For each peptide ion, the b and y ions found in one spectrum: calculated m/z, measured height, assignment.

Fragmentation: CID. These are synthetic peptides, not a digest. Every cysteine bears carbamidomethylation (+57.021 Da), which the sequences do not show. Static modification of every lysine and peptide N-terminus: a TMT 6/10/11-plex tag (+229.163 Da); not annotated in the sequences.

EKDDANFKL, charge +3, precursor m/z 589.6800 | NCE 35
473.7659(100) (b4 2+); 821.5082(49) (y5); 416.2525(40) (b3 2+); 566.3060(14) (b6 2+); 936.5352(14) (y6)
489.3598(10) (y2); 639.8401(9) (b7 2+); 750.4711(8) (y4); 636.4282(7) (y3); 359.2128(4) (b1)
509.2845(4) (b5 2+); 526.2847(3) (y7 2+); 704.9136(3) (y8 2+); 358.7390(2) (b2 2+); 831.4976(2) (b3)
946.5246(2) (b4); 1051.5621(1) (y7)

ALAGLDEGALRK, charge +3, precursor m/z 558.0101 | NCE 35
451.7847(100) (y6 2+); 770.4610(51) (b6); 387.2634(47) (y5 2+); 686.4115(14) (y11 2+); 899.5035(10) (b7)
376.2757(9) (y1); 629.8694(8) (y10 2+); 414.2914(6) (b2); 485.3285(6) (b3); 594.3509(6) (y9 2+)
655.4340(6) (b5); 301.2073(5) (b1); 542.3500(5) (b4); 648.8773(3) (b11 2+); 509.2982(2) (y7 2+)
773.5195(2) (y5); 1027.5621(2) (b9); 902.5621(1) (y6); 956.5250(1) (b8)

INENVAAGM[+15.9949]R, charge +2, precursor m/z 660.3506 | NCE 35
620.3185(100) (y6); 586.3398(33) (b3); 799.4511(33) (b5); 870.4882(33) (b6); 941.5254(33) (b7)
977.4469(33) (y9)